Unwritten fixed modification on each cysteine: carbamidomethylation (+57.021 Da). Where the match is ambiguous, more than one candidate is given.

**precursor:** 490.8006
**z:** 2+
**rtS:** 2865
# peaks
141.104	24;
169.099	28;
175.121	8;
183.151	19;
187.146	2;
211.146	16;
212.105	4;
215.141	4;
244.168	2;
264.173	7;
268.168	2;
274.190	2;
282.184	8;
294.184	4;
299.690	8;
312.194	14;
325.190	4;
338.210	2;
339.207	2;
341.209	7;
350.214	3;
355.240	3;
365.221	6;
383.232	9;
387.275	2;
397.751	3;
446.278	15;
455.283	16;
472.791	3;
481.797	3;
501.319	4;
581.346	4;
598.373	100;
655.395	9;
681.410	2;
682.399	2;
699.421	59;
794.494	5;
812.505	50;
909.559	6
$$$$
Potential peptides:
#1 APLTPNIVR (0.99)
Modifications: none | Molecular formula: C44H77N13O12 | Theoretical neutral mass: 979.5815 Da | Error: +5.3 ppm | Source protein: Protein VAC14 homolog (VAC14, Q08AM6) | Residues: 8-16 | Observed mass: 979.587 Da
Fragment assignments: y1 (175.121); y2 (274.190); y3 (387.275); y4 (501.319); y5 (598.373); y5^2 (299.690); y6 (699.421); y6^2 (350.214); y7 (812.505); y8 (909.559); y8^2 (455.283); b2 (169.099); b3 (282.184); b4 (383.232); y5-NH3 (581.346); y6-H2O (681.410); y6-NH3 (682.399); y6-H2O^2 (341.209); y7-H2O (794.494); y7-H2O^2 (397.751); y8-H2O^2 (446.278); b3-H2O (264.173); b4-H2O (365.221); a2 (141.104); a4 (355.240); precursor-H2O^2 (481.797); internal-PL-CO (183.151); internal-LT-CO (187.146); internal-PL (211.146); internal-PN (212.105); internal-LT (215.141); internal-PLT-H2O (294.184); internal-PLT (312.194); internal-PNI (325.190)

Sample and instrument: organism=Homo sapiens. Ion dissociation was performed by HCD.